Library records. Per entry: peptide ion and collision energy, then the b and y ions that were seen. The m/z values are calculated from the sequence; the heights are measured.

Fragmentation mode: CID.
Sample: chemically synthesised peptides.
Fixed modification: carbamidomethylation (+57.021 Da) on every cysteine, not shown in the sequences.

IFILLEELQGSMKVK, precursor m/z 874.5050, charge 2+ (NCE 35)
#1 1148.598 = 100 = y10
#2 649.370 = 63 = y6
#3 1261.682 = 62 = y11
#4 1019.555 = 57 = y9
#5 744.429 = 46 = y13^2
#6 374.244 = 43 = b3
#7 374.276 = 43 = y3
#8 890.513 = 40 = y8
#9 858.497 = 32 = b7
#10 777.429 = 32 = y7
#11 687.887 = 28 = y12^2
#12 1374.734 = 27 = b12
#13 1374.766 = 27 = y12
#14 971.581 = 23 = b8
#15 487.328 = 23 = b4
#16 729.455 = 21 = b6
#17 1601.897 = 20 = b14
#18 817.963 = 18 = y14^2
#19 631.345 = 16 = y11^2
#20 261.160 = 16 = b2
#21 600.412 = 14 = b5
#22 1099.640 = 13 = b9
#23 1156.661 = 11 = b10
#24 505.317 = 10 = y4
#25 592.349 = 9 = y5
#26 1487.850 = 9 = y13
#27 1243.693 = 9 = b11
#28 801.452 = 4 = b14^2
#29 574.803 = 3 = y10^2
#30 1502.829 = 2 = b13
#31 510.281 = 2 = y9^2
#32 246.181 = 1 = y2
#33 389.218 = 1 = y7^2

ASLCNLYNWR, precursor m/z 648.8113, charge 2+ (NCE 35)
#1 638.305 = 100 = y4
#2 569.777 = 81 = y8^2
#3 475.241 = 56 = y3
#4 865.432 = 47 = y6
#5 1025.462 = 36 = y7
#6 361.198 = 35 = y2
#7 513.235 = 30 = y7^2
#8 751.389 = 23 = y5
#9 936.424 = 16 = b8
#10 822.381 = 14 = b7
#11 659.318 = 11 = b6
#12 613.293 = 11 = y9^2
#13 1122.504 = 8 = b9
#14 432.191 = 7 = b4
#15 546.234 = 6 = b5
#16 1138.546 = 3 = y8
#17 272.160 = 2 = b3
#18 433.219 = 1 = y6^2
#19 376.198 = 1 = y5^2

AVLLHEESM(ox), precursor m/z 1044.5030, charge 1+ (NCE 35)
#1 792.425 = 100 = b7
#2 663.382 = 76 = b6
#3 879.457 = 74 = b8
#4 648.229 = 55 = y5
#5 534.340 = 39 = b5
#6 874.398 = 28 = y7
#7 761.313 = 28 = y6
#8 511.170 = 2 = y4
#9 397.281 = 2 = b4
#10 973.466 = 1 = y8
#11 382.128 = 1 = y3

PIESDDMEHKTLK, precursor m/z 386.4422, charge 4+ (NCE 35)
#1 501.258 = 100 = y8^2
#2 334.508 = 62 = y8^3
#3 443.744 = 51 = y7^2
#4 296.165 = 48 = y7^3
#5 378.224 = 41 = y6^2
#6 542.246 = 30 = b5
#7 427.219 = 22 = b4
#8 372.850 = 20 = y9^3
#9 657.273 = 19 = b6
#10 313.703 = 18 = y5^2
#11 361.245 = 14 = y3
#12 558.771 = 12 = y9^2
#13 340.187 = 11 = b3
#14 211.144 = 8 = b2
#15 489.340 = 7 = y4
#16 428.524 = 7 = b11^3
#17 482.570 = 5 = y12^3
#18 245.173 = 5 = y4^2
#19 466.219 = 5 = b12^3
#20 401.861 = 4 = y10^3
#21 602.287 = 4 = y10^2
#22 527.711 = 3 = b9^2
#23 260.197 = 3 = y2
#24 626.398 = 3 = y5
#25 209.471 = 3 = y5^3
#26 147.113 = 3 = y1
#27 666.809 = 2 = y11^2
#28 591.758 = 2 = b10^2
#29 181.126 = 1 = y3^2
#30 755.441 = 1 = y6
#31 642.282 = 1 = b11^2
#32 788.313 = 1 = b7
#33 252.485 = 1 = y6^3
#34 917.356 = 1 = b8
#35 886.482 = 1 = y7
#36 723.351 = 1 = y12^2
#37 1116.535 = 1 = y9
#38 163.785 = 1 = y4^3

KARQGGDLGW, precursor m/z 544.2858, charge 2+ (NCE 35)
#1 713.369 = 100 = b7
#2 413.730 = 58 = b8^2
#3 442.241 = 48 = b9^2
#4 357.188 = 40 = b7^2
#5 262.119 = 37 = y2
#6 205.097 = 35 = y1
#7 826.453 = 30 = b8
#8 883.474 = 29 = b9
#9 375.203 = 24 = y3
#10 959.469 = 20 = y9
#11 888.432 = 15 = y8
#12 356.240 = 9 = b3
#13 484.299 = 8 = b4
#14 598.342 = 7 = b6
#15 732.331 = 3 = y7
#16 299.675 = 2 = b6^2
#17 444.720 = 2 = y8^2
#18 480.238 = 2 = y9^2
#19 490.230 = 2 = y4
#20 604.273 = 1 = y6
#21 200.139 = 1 = b2
#22 271.164 = 1 = b5^2
#23 547.251 = 1 = y5
#24 541.320 = 1 = b5

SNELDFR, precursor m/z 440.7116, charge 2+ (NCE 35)
#1 322.187 = 100 = y2
#2 550.298 = 57 = y4
#3 679.341 = 56 = y5
#4 331.125 = 33 = b3
#5 202.082 = 30 = b2
#6 559.236 = 19 = b5
#7 175.119 = 8 = y1
#8 397.196 = 6 = y6^2
#9 340.174 = 4 = y5^2
#10 706.304 = 2 = b6
#11 793.384 = 1 = y6
#12 444.209 = 1 = b4
#13 437.214 = 1 = y3

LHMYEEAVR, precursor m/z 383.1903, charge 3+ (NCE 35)
#1 337.652 = 100 = b5^2
#2 345.224 = 91 = y3
#3 402.173 = 80 = b6^2
#4 474.267 = 66 = y4
#5 274.187 = 48 = y2
#6 437.692 = 34 = b7^2
#7 545.254 = 24 = b4
#8 674.297 = 23 = b5
#9 175.119 = 18 = y1
#10 251.150 = 13 = b2
#11 237.637 = 11 = y4^2
#12 173.116 = 7 = y3^2
#13 803.339 = 7 = b6
#14 487.226 = 4 = b8^2
#15 302.158 = 3 = y5^2
#16 273.131 = 3 = b4^2
#17 449.210 = 2 = y7^2
#18 382.191 = 2 = b3
#19 603.310 = 1 = y5
#20 874.376 = 1 = b7
#21 766.373 = 1 = y6